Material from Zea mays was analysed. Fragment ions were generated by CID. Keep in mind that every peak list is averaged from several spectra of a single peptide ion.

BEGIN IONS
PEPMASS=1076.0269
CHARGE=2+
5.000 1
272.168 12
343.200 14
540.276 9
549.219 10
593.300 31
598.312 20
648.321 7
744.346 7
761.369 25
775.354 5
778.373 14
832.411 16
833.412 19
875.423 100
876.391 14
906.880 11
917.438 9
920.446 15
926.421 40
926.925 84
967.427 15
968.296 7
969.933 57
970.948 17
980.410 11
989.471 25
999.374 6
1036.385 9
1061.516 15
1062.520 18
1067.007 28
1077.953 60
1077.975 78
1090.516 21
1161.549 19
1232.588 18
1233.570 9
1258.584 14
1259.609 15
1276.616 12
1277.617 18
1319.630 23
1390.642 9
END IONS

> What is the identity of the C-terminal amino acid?
R (arginine).

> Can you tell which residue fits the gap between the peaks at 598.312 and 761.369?
The gap amounts to 163.057; the matching residue is tyrosine (Y) at residue mass 163.063.

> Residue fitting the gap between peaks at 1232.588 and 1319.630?
Taking the difference yields 87.042, in agreement with serine (S), residue mass 87.032.

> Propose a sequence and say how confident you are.
LVSPSNYASAATNPGQSYAPR, probability 0.99

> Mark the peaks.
{"y_2+": 272.168, "y_3+": 343.200, "y_5+": 593.300, "y_7+": 778.373, "y_8+": 875.423, "y_9+": 989.471, "y_10+": 1090.516, "y_11+": 1161.549, "y_12+": 1232.588, "y_13+": 1319.630, "y_14+": 1390.642, "y_18++": 926.421, "y_19++": 969.933, "b_6+": 598.312, "b_7+": 761.369, "b_8+": 832.411, "b_11+": 1061.516, "b_13+": 1276.616, "b_7-NH3+": 744.346, "b_13-H2O+": 1258.584, "precursor-H2O++": 1067.007, "y_18++ M+1": 926.925, "b_11+ M+1": 1062.520, "y_12+ M+1": 1233.570, "b_13+ M+1": 1277.617}

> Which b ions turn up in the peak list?
b6, b7, b8, b11 and b13.